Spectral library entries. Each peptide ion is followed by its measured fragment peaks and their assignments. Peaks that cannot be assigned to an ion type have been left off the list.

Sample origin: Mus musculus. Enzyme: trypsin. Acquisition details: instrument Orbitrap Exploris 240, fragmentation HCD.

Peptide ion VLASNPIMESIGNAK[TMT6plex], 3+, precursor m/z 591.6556
• 172.069   6 internal GN
• 173.126   9 internal SI-CO
• 183.146   24 internal PI-CO
• 185.162   35 a2
• 201.120   5 internal SI
• 202.079   5 internal SN
• 211.141   16 internal PI
• 213.156   20 b2
• 230.166   48 cleaved tag
• 284.193   6 b3
• 325.181   5 internal NPI
• 330.107   10 internal MES-H2O
• 342.179   8 internal PIM
• 348.117   5 internal MES
• 370.167   4 internal ASNP
• 376.270   65 y1
• 447.306   38 y2
• 467.254   6 b5-H2O
• 468.238   7 b5-NH3
• 471.220   6 internal PIME
• 485.264   14 b5
• 544.319   9 y3-NH3
• 561.347   26 y3
• 565.288   5 b6-NH3
• 582.319   4 b6
• 601.342   20 y4-NH3
• 618.367   100 y4
• 695.398   8 b7
• 714.425   4 y5-NH3
• 731.449   12 y5
• 818.480   10 y6
• 930.488   6 y7-NH3
• 947.519   4 y7
• 1078.558   8 y8
How sure: high, 99%

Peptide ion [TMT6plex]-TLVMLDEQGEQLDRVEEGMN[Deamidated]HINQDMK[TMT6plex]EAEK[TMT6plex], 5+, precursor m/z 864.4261
• 110.070   100 immonium H
• 229.115   6 internal LD
• 230.166   30 cleaved tag
• 331.213   9 b1
• 376.270   24 y1
• 444.296   21 b2
• 505.311   9 y2
• 531.826   6 y5++
• 543.363   45 b3
• 576.347   16 y3
• 597.344   38 y6++
• 600.986   6 y11+++
• 601.321   11 y11+++ iso1
• 654.856   20 y7++
• 674.400   50 b4
• 705.386   14 y4
• 710.371   9 y8-NH3++
• 718.882   21 y8++
• 767.392   8 y9-NH3++
• 767.892   9 y9-NH3++ iso1
• 775.904   98 y9++
• 787.482   16 b5
• 832.445   41 y10++
• 885.742   9 b21+++
• 900.977   10 y11++
• 901.476   13 y11++ iso1
• 902.508   40 b6
• 929.467   7 b14++
• 1031.548   14 b7
• 1043.527   8 b16++
• 1053.837   11 y23+++
• 1108.048   7 b17++
• 1136.553   9 b18++
• 1202.073   6 b19++
• 1251.077   8 b20-NH3++
• 1259.584   62 b20++
How sure: fairly high, 90%

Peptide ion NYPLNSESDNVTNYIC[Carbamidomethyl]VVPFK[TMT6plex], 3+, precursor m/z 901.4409
• 120.079   2 immonium F
• 133.041   5 immonium C(cam)
• 136.074   26 immonium Y
• 183.146   4 internal PL-CO
• 211.140   3 internal PL
• 216.095   5 internal TN
• 230.166   11 cleaved tag
• 250.115   17 a2
• 260.102   6 b2-H2O
• 274.117   3 internal IC[Carbamidomethyl]
• 278.109   8 b2
• 310.697   7 y3++
• 325.182   6 internal PLN
• 375.160   3 b3
• 376.270   25 y1
• 379.154   2 internal TNY
• 412.212   3 internal PLNS
• 523.336   16 y2
• 541.253   3 internal PLNSE
• 620.387   100 y3
• 719.453   17 y4
• 775.915   3 y11-H2O++
• 818.519   3 y5
• 978.547   7 y6
• 1020.410   2 b9
• 1134.448   2 b10
• 1233.517   2 b11
• 1334.563   3 b12
How sure: high, 99%